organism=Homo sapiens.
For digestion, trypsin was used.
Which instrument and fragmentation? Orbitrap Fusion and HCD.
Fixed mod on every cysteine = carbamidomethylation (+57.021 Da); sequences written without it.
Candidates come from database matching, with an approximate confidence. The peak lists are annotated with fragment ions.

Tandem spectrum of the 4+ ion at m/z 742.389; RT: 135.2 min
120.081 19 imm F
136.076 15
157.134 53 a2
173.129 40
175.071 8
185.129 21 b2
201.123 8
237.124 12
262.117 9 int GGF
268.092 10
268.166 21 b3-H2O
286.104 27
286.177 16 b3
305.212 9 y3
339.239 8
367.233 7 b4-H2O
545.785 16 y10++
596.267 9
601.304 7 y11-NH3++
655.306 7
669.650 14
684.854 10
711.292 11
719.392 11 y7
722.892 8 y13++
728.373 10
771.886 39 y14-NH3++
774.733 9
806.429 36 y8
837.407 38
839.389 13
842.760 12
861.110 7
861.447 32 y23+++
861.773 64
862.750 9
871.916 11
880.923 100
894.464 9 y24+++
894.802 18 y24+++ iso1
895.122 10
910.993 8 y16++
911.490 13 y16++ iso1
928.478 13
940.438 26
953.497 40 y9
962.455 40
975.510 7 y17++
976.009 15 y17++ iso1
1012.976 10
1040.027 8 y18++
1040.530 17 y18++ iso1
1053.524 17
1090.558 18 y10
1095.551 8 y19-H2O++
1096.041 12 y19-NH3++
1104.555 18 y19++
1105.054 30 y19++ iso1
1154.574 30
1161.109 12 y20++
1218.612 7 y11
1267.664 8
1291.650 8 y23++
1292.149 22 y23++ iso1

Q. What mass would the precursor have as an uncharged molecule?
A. 2965.527 Da, where the mass equals 4 times (m/z − 1.00728).

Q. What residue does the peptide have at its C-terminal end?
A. K = lysine.

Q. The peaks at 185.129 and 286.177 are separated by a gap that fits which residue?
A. Peak-to-peak difference 101.048; matches threonine (T), residue mass 101.048.

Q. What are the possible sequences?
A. ALTVGGFIEEEK(+4.03)EDLLQHFSTANQGPK(+4.03)
Assignment confidence: secure, 99%